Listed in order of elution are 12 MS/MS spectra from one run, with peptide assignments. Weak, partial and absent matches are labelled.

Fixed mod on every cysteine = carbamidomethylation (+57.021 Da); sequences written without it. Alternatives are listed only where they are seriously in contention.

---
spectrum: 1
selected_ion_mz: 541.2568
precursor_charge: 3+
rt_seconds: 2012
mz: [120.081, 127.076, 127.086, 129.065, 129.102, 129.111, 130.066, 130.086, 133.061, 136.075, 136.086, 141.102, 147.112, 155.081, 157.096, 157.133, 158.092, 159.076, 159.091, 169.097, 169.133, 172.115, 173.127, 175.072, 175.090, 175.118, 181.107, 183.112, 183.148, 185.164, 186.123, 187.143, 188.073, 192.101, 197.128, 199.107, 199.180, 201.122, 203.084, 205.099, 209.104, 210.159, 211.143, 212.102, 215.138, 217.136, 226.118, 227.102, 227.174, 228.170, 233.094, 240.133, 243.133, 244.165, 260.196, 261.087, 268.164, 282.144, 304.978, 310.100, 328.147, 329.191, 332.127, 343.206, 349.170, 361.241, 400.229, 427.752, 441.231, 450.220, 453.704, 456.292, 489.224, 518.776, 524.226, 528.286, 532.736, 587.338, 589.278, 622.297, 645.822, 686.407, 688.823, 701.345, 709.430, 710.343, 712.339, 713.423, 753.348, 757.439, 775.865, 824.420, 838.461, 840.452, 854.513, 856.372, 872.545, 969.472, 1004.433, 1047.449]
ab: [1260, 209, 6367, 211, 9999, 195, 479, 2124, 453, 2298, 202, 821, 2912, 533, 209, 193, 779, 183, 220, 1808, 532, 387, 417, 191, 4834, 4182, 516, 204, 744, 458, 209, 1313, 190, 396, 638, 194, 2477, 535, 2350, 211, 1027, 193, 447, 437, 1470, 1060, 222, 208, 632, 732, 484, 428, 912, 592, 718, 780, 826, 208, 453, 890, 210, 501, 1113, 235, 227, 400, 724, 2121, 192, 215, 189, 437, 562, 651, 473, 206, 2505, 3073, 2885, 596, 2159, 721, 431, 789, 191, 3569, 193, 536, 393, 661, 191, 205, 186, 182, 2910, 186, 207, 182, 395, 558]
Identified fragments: no assignments
Proposed peptides: no peptide assigned

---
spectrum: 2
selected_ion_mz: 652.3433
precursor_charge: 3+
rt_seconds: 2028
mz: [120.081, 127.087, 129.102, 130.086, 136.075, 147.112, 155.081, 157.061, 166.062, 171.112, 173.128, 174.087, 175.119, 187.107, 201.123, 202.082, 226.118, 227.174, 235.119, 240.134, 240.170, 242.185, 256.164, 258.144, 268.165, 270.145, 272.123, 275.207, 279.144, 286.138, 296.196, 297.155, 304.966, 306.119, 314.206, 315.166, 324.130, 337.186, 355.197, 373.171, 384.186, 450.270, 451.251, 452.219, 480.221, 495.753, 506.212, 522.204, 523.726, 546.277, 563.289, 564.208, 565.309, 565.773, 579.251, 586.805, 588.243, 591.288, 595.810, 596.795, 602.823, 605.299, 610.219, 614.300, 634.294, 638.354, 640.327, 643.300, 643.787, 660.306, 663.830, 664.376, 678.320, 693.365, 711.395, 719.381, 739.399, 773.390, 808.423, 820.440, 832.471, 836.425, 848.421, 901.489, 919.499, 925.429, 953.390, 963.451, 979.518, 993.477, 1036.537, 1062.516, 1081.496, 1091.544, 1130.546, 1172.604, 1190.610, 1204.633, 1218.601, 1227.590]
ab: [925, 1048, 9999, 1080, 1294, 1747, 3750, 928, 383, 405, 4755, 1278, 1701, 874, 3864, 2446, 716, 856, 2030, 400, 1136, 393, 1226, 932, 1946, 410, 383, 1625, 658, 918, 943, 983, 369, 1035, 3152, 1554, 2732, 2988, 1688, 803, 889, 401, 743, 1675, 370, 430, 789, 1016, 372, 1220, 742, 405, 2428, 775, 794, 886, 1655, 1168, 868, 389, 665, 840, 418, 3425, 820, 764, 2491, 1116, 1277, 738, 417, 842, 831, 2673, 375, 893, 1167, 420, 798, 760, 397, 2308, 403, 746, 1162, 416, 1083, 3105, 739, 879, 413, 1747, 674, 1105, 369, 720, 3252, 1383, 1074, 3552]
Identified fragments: {"147.112": "y1 +K", "275.207": "y2 +K", "993.477": "y9", "1130.546": "y10 +H", "565.773": "y10^2", "1227.590": "y11 +P", "614.300": "y11^2", "663.830": "y12^2 +V", "820.440": "y15^2 +SIL", "202.082": "b2 +NS", "315.166": "b3 +L", "129.102": "y1-18", "130.086": "y1-17", "187.107": "y3-17^2", "546.277": "y5-18", "605.299": "y11-18^2", "297.155": "b3-18", "384.186": "b4-18", "174.087": "a2"}
Proposed peptides:
- NSLSILVPHGDKESSDKK isolated at M+1, probability 0.99

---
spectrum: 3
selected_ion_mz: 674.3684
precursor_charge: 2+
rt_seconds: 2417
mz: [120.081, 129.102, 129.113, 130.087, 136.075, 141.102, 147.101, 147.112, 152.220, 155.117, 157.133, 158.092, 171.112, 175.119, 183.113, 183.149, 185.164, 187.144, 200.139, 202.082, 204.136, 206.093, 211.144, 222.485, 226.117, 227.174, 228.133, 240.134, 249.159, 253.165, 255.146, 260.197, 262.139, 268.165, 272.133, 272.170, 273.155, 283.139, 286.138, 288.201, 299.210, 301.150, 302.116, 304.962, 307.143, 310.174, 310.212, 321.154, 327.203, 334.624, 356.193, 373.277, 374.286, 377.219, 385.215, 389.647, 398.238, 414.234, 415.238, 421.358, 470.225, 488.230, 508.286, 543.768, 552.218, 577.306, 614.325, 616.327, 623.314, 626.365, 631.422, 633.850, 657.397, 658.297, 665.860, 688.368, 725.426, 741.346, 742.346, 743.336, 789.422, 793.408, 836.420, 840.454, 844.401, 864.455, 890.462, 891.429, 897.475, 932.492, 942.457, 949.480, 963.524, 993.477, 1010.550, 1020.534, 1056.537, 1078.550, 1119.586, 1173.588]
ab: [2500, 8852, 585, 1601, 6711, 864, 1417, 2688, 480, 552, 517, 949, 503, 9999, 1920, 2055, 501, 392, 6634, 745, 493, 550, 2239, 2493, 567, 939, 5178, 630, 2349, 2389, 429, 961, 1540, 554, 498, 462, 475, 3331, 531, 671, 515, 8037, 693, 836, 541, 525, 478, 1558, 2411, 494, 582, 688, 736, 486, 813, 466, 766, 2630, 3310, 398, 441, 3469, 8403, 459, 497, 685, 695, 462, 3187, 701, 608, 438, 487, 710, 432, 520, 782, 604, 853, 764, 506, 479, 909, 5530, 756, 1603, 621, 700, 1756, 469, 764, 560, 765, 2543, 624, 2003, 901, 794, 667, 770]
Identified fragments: {"175.119": "y1 +R", "508.286": "y4 +GLY", "623.314": "y5 +N(deam)", "864.455": "y8 +AAV", "963.524": "y9 +V", "1078.550": "y10 +D", "385.215": "b3 +LRD", "626.365": "b6 +VAA", "725.426": "b7 +V", "840.454": "b8 +N(deam)", "897.475": "b9 +G", "1010.550": "b10 +L", "158.092": "y1-17", "321.154": "y2-17", "253.165": "b2-17", "665.860": "precursor-17^2", "286.138": "DVA internal", "129.113": "immonium R", "136.075": "immonium Y"}
Proposed peptides:
- LRDVAAVN(deam)GLYR, probability 0.99

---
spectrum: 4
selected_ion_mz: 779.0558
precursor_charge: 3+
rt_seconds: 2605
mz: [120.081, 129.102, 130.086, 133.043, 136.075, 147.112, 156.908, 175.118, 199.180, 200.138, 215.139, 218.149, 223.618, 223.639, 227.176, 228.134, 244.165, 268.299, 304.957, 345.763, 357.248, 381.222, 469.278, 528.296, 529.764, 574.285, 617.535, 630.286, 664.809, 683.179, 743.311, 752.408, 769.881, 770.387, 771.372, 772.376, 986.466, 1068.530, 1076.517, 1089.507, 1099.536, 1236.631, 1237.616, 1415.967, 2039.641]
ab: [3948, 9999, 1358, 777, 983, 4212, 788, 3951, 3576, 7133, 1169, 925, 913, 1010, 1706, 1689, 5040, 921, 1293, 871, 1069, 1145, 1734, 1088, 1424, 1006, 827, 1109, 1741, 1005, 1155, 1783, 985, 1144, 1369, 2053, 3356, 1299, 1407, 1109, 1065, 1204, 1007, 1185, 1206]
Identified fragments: {"147.112": "y1 +K", "244.165": "y2 +P", "381.222": "y3 +H", "771.372": "y6 +QDF", "986.466": "y8 +SQ", "1099.536": "y9 +I", "227.176": "b2 +II", "528.296": "b5 +VN(deam)S", "752.408": "b7 +HS", "1236.631": "b13", "129.102": "y1-18", "130.086": "y1-17", "1076.517": "b11-18", "574.285": "b12-18^2", "199.180": "a2", "120.081": "immonium F"}
Proposed peptides:
- IIVN(deam)SHSPASSAAISQQDFHPK, probability 0.75

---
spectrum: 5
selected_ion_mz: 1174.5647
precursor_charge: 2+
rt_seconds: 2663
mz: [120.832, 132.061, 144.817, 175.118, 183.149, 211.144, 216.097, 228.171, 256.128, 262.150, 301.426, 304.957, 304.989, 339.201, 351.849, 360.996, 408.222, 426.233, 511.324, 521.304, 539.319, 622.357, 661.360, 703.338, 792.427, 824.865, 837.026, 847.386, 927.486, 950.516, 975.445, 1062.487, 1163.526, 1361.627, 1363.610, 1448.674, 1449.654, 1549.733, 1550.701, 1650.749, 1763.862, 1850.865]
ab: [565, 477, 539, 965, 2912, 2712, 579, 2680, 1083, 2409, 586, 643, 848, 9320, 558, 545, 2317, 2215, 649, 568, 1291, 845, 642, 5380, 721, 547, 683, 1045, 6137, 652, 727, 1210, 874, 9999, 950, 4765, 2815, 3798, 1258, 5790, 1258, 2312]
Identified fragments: {"175.118": "y1 +R", "262.150": "y2 +S", "703.338": "y7", "847.386": "y9 +GS", "975.445": "y10 +Q", "1062.487": "y11 +S", "1163.526": "y12 +T", "1361.627": "y14 +PT", "1448.674": "y15 +S", "1650.749": "y17 +TT", "1763.862": "y18 +L", "1850.865": "y19 +S", "256.128": "b3 +SAP", "183.149": "PL-28 internal", "211.144": "PL internal", "216.097": "QS internal", "339.201": "PLQ internal", "426.233": "PLQS internal", "539.319": "PLQSL internal"}
Proposed peptides:
- SAPLQSLTTSPTTSQGSPGTGESR isolated at M+1, probability 0.98

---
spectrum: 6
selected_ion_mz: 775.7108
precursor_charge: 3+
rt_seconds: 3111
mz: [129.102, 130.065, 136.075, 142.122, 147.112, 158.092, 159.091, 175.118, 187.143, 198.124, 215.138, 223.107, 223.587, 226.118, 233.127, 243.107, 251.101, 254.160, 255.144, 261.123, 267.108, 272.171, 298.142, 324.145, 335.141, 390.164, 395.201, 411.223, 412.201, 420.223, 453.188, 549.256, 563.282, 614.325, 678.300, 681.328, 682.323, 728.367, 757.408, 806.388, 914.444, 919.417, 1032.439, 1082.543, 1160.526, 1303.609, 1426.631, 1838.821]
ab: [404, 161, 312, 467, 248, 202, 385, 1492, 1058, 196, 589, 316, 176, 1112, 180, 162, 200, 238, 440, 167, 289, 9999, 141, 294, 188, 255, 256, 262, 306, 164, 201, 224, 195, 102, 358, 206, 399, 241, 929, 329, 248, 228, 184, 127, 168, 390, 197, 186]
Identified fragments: {"175.118": "y1 +R", "272.171": "y2 +P", "614.325": "y5 +QVD", "728.367": "y6 +N", "914.444": "y7 +W", "1303.609": "y10 +PYE", "215.138": "b2 +IT", "158.092": "y1-17", "254.160": "y2-18", "255.144": "y2-17", "187.143": "a2", "198.124": "PQ-28 internal", "226.118": "PQ internal", "233.127": "PY-28 internal", "243.107": "NQ internal", "261.123": "PY internal", "267.108": "HE internal", "324.145": "WH internal", "390.164": "PYE internal", "395.201": "HEK internal", "453.188": "WHE internal", "549.256": "PQWH internal", "678.300": "PQWHE internal", "806.388": "PQWHEK internal", "136.075": "immonium Y", "159.091": "immonium W"}
Proposed peptides:
- ITPQWHEKPYEWNQVDPR isolated at M+2, probability 0.90

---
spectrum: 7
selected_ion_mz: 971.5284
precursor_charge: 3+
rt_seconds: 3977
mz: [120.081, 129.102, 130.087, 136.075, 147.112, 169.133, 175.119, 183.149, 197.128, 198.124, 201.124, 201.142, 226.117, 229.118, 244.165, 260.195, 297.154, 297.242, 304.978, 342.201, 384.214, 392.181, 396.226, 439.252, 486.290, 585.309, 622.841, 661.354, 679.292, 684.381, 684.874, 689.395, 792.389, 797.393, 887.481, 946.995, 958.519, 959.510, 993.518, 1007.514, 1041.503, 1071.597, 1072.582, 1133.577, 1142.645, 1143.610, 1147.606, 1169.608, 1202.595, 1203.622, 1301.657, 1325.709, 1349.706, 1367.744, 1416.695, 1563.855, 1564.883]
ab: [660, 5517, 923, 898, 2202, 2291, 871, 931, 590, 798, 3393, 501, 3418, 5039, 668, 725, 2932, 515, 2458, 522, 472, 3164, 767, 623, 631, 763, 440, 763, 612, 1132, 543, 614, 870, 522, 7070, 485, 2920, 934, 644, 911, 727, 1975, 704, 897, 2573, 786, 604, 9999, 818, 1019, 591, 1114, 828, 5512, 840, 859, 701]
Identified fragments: {"147.112": "y1 +K", "260.195": "y2 +L", "887.481": "y8", "958.519": "y9 +A", "1071.597": "y10 +L", "1142.645": "y11 +A", "1367.744": "y13 +PQ", "684.381": "y13^2", "1563.855": "y15 +PV", "229.118": "b2 +EV", "342.201": "b3 +L", "439.252": "b4 +P", "689.395": "b6 +IH", "1133.577": "b10", "129.102": "y1-18", "130.087": "y1-17", "1202.595": "b11-18", "201.124": "a2", "169.133": "PV-28 internal", "197.128": "PV internal", "198.124": "PQ-28 internal", "226.117": "PQ internal", "297.154": "PQA internal"}
Proposed peptides:
- EVLPIHSEDISKPVPQALAPSDQSLLK isolated at M+1, probability 0.99

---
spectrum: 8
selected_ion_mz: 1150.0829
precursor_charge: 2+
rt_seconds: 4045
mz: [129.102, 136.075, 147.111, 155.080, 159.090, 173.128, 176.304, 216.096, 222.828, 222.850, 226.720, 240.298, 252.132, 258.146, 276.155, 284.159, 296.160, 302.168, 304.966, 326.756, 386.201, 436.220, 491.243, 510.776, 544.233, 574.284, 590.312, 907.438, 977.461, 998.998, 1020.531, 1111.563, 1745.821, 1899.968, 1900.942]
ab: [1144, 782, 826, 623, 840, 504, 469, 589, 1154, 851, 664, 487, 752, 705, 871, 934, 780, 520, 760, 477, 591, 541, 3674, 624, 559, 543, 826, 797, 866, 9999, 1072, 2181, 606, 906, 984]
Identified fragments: {"147.111": "y1 +K", "276.155": "y2 +E", "491.243": "y4 +SQ", "590.312": "y5 +V", "977.461": "y8 +QMQ", "1899.968": "y17", "998.998": "y18^2 +P", "302.168": "b3 +TSL", "129.102": "y1-18", "258.146": "y2-18", "386.201": "y3-18", "284.159": "b3-18", "155.080": "PG internal", "216.096": "SQ internal", "252.132": "PPG internal"}
Proposed peptides:
- TSLPPGPSTQELLQMQVSQEK isolated at M+1, probability 0.90

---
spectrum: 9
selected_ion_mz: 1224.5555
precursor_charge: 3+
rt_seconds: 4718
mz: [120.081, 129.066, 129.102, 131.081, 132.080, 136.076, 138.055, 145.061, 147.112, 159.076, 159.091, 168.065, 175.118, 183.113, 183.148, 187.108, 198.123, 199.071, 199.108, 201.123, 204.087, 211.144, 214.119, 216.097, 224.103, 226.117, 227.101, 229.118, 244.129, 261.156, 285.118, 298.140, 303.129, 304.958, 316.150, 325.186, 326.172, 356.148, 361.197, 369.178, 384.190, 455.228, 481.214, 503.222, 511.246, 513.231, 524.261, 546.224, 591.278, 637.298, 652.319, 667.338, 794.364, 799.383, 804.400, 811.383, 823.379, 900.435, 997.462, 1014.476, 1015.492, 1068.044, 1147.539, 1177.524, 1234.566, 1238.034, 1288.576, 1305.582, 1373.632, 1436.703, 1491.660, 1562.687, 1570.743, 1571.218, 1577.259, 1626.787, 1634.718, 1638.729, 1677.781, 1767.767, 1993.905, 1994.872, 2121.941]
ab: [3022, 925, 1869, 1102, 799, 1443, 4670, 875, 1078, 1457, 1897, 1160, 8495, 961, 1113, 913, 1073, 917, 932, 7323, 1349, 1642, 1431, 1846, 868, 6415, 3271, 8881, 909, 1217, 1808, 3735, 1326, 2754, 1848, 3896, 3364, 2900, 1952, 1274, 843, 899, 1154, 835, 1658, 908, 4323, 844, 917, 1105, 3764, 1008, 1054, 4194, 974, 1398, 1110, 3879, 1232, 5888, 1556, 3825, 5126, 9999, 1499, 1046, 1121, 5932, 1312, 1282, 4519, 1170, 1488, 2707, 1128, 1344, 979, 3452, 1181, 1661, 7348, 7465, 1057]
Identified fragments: {"175.118": "y1 +R", "361.197": "y2 +W", "524.261": "y3 +Y", "652.319": "y4 +Q", "799.383": "y5 +F", "900.435": "y6 +T", "1014.476": "y7 +N", "1177.524": "y8 +Y", "1305.582": "y9 +Q", "1491.660": "y10 +W", "1638.729": "y11 +F", "1767.767": "y12 +E", "1993.905": "y14 +PE", "997.462": "y14^2", "2121.941": "y15 +Q", "229.118": "b2 +VE", "316.150": "b3 +S", "1677.781": "b17", "1288.576": "y9-17", "298.140": "b3-18", "369.178": "b4-18", "513.231": "b6-18", "201.123": "a2", "129.066": "AG internal", "131.081": "SA-28 internal", "145.061": "GS internal", "159.076": "SA internal", "198.123": "PQ-28 internal", "199.108": "PE-28 internal", "216.097": "SQ internal", "226.117": "PQ internal", "227.101": "PE internal", "303.129": "SAGS internal", "325.186": "PQV internal", "481.214": "HSQQ internal", "120.081": "immonium F", "136.076": "immonium Y", "159.091": "immonium W"}
Proposed peptides:
- VESAGSPQVADGVHSQQPEEFWQYNTFQYWR isolated at M+1, probability 0.98

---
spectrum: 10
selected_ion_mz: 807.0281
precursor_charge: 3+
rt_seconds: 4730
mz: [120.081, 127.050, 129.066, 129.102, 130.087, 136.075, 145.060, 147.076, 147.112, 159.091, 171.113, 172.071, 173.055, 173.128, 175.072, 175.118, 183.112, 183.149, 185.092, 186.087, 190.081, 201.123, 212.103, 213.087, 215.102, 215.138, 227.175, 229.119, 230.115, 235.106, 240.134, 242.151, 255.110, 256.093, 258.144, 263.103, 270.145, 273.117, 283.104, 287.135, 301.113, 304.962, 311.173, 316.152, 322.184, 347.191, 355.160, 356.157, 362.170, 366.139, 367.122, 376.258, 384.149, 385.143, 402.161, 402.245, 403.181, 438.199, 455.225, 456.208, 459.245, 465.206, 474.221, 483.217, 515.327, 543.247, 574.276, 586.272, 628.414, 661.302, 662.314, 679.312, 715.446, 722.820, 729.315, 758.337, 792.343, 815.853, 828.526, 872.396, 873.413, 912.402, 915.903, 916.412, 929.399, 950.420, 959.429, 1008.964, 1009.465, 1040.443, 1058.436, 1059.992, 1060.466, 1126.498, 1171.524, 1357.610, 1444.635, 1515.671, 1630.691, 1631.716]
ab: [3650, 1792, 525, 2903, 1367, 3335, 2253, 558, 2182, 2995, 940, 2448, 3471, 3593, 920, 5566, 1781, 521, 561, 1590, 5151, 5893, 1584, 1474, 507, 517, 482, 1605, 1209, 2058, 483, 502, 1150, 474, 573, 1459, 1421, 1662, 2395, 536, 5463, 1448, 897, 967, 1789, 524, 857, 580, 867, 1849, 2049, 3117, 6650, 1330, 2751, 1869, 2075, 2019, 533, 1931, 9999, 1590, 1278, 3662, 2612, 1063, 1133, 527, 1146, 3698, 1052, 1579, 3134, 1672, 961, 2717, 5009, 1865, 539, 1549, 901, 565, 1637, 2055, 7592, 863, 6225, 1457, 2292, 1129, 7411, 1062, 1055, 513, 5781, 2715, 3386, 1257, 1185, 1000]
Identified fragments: {"175.118": "y1 +R", "322.184": "y2 +F", "459.245": "y3 +H", "574.276": "y4 +D", "661.302": "y5 +S", "792.343": "y6 +M", "929.399": "y7 +H", "465.206": "y7^2", "1058.436": "y8 +E", "1171.524": "y9 +L", "586.272": "y9^2", "1357.610": "y10 +W", "679.312": "y10^2", "1444.635": "y11 +S", "722.820": "y11^2", "1515.671": "y12 +A", "758.337": "y12^2", "1630.691": "y13 +D", "815.853": "y13^2", "872.396": "y14^2 +L", "915.903": "y15^2 +S", "959.429": "y16^2 +S", "1008.964": "y17^2 +V", "173.055": "b2 +N(deam)G", "301.113": "b3 +Q", "402.161": "b4 +T", "1040.443": "y8-18", "950.420": "y16-18^2", "283.104": "b3-18", "384.149": "b4-18", "483.217": "b5-18", "145.060": "a2", "273.117": "a3", "147.076": "SS-28 internal", "173.128": "TV-28 internal", "175.072": "SS internal", "183.112": "TV-18 internal", "186.087": "GQ internal", "201.123": "TV internal", "229.119": "LD internal", "287.135": "GQT internal", "316.152": "SLD internal", "403.181": "SSLD internal", "120.081": "immonium F", "159.091": "immonium W", "916.412": "y15^2 iso1", "1009.465": "y17^2 iso1"}
Proposed peptides:
- N(deam)GQTVSSLDASWLEHMSDHFR isolated at M+1, probability 0.90

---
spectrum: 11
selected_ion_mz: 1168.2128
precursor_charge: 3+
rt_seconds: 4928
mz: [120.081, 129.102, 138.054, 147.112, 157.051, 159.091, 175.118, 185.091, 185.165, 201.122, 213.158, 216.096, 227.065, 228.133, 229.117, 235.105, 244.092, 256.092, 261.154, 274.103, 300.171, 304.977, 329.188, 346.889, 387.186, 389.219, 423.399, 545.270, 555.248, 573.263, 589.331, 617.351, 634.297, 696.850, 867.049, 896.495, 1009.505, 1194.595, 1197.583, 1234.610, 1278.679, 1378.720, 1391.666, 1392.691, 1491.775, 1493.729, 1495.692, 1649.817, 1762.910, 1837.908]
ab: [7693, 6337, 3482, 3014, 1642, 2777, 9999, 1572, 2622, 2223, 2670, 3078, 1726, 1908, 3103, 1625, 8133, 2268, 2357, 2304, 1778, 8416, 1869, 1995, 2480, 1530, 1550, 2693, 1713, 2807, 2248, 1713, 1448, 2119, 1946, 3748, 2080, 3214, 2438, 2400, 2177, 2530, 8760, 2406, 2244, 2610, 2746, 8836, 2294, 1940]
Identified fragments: {"175.118": "y1 +R", "389.219": "y3 +VD", "589.331": "y5 +SL", "896.495": "y8 +GHL", "1197.583": "y10 +WD", "1391.666": "y12 +GH", "244.092": "b2 +NE", "227.065": "b2-17", "216.096": "a2", "120.081": "immonium F", "159.091": "immonium W"}
Proposed peptides:
- NEGNSPSSFDFLNDSSSLLVGHWDGHLSLVDR isolated at M+1, probability 0.50
- NEGNSPSSFDFLN(deam)DSSSLLVGHWDGHLSLVDR, probability 0.05
Deamidation and a 13C precursor both add about 1 Da.

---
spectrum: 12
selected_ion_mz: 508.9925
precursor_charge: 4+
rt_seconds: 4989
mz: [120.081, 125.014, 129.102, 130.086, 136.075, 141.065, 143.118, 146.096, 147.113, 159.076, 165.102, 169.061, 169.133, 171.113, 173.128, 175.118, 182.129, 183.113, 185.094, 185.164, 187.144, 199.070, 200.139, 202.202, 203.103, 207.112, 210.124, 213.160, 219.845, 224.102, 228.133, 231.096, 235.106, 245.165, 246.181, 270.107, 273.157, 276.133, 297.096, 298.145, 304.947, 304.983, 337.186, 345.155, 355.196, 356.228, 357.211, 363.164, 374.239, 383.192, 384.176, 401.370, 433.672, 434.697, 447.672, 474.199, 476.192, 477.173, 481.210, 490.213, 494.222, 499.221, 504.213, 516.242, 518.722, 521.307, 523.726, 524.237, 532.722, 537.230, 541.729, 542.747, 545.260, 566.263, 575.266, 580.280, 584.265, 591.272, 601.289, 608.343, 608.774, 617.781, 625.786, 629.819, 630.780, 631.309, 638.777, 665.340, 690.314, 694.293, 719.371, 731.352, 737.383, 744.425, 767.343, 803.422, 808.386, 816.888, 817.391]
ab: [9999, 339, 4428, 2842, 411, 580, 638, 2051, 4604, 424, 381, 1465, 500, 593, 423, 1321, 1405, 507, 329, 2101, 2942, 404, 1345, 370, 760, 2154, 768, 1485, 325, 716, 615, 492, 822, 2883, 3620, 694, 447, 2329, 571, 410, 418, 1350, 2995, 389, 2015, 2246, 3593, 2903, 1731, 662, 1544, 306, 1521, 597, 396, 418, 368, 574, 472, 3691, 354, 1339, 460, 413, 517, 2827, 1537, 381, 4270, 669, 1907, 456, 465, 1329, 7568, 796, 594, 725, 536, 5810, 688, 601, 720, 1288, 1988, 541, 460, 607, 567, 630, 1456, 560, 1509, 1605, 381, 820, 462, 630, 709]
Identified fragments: {"147.113": "y1 +K", "246.181": "y2 +V", "374.239": "y3 +Q", "521.307": "y4 +F", "608.343": "y5 +S", "580.280": "y10^2", "629.819": "y11^2 +V", "665.340": "y12^2 +A", "816.888": "y15^2 +GDM", "129.102": "y1-18", "130.086": "y1-17", "356.228": "y3-18", "357.211": "y3-17", "169.061": "b2-18", "270.107": "b3-18", "383.192": "b4-18", "159.076": "a2", "345.155": "SFQ-18 internal", "363.164": "SFQ internal", "120.081": "immonium F", "817.391": "y15^2 iso1"}
Proposed peptides:
- EGTIGDMAVLGITESFQVK and a calcium ion in place of two protons (+37.947 Da), position not fixed by the fragments, probability 0.90

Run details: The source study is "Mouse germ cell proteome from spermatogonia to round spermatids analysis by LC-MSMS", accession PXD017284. The sample is from Mus musculus. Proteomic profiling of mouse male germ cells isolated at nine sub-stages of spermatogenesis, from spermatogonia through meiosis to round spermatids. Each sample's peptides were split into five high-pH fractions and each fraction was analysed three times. Recorded for this sample: material: male germ cells; fraction: fraction 3. Cleaved with trypsin. How were the spectra acquired? On Q Exactive HF, using HCD.